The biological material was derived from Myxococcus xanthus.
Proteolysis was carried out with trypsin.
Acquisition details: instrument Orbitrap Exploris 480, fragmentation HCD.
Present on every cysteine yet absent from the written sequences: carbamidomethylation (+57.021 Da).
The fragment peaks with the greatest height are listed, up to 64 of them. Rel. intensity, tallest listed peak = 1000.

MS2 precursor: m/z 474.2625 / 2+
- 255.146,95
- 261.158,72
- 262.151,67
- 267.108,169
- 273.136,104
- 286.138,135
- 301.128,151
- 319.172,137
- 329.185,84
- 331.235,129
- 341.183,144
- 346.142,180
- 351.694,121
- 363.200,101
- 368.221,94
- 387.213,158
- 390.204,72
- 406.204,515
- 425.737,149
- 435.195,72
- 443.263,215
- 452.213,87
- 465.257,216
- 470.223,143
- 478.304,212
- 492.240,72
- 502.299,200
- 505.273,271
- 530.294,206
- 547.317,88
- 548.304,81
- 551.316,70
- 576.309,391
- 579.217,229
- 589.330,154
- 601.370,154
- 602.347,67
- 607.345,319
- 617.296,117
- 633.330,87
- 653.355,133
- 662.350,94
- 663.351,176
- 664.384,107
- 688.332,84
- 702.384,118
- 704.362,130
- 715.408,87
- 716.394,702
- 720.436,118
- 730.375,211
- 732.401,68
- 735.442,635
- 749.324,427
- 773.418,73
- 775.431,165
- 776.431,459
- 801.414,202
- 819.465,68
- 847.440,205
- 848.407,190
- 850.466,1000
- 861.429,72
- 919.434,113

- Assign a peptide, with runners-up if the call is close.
  #1 PDKEFLAK (confident)

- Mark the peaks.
  - 331.235: y(3) +LAK
- 478.304: y(4) +F
- 607.345: y(5) +E
- 735.442: y(6) +K
- 368.221: y(6)++
- 850.466: y(7) +D
- 425.737: y(7)++
- 341.183: b(3) +PDK
- 470.223: b(4) +E
- 617.296: b(5) +F
- 730.375: b(6) +L
- 801.414: b(7) +A
- 589.330: y(5)-H2O
- 452.213: b(4)-H2O
- 702.384: a(6)
- 773.418: a(7)
- 465.257: parent-H2O++
- 390.204: int. EFL

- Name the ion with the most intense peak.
  That peak, m/z 850.466, is y(7): the last 7 residues (DKEFLAK), charge 1+.

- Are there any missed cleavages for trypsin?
  Total missed: 1 (after K3).

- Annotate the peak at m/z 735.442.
  The ion at m/z 735.442 is y(6), corresponding to the last 6 residues (KEFLAK), charge 1+.

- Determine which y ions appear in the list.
  y3, y4, y5, y6 and y7.